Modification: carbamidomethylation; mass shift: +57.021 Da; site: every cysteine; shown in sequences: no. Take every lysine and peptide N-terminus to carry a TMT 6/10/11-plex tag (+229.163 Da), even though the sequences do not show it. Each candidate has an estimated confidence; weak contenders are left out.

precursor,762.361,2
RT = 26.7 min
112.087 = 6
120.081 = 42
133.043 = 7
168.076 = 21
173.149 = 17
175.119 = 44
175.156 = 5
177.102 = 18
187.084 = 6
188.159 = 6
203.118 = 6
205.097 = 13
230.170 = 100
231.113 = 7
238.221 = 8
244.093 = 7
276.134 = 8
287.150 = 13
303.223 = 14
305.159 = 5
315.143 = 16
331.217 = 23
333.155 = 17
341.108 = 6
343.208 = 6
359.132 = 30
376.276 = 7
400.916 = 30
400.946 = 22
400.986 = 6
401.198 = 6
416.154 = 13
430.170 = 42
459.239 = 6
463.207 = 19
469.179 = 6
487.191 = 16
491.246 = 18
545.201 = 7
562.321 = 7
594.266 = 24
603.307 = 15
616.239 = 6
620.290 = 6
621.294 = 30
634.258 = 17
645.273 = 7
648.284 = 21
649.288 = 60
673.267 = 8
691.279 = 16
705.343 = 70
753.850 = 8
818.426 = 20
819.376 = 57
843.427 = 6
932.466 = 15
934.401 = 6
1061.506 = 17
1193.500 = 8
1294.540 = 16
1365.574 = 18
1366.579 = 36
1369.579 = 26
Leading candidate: TCVDINECQR, probability 99%
Modified residues: only the fixed ones
Theoretical neutral mass: 1522.7071 Da
Share of listed intensity explained: 38%
Bond coverage: 8 of 9
Observed mass: 1522.707 Da
Peak assignments: 112.087 -> immonium R-NH3; 133.043 -> immonium C(cam); 175.119 -> y(1); 230.170 -> intact tag; 303.223 -> a(1); 331.217 -> b(1); 463.207 -> y(3); 491.246 -> b(2); 562.321 -> a(3); 705.343 -> b(4); 753.850 -> precursor-NH3(2+); 818.426 -> b(5); 819.376 -> y(6); 932.466 -> b(6); 934.401 -> y(7); 1061.506 -> b(7); 1193.500 -> y(9)

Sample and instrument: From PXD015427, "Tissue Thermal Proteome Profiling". The sample is from Rattus norvegicus. Digest: trypsin. For these measurements the instrument was Q Exactive and fragmentation was done by HCD.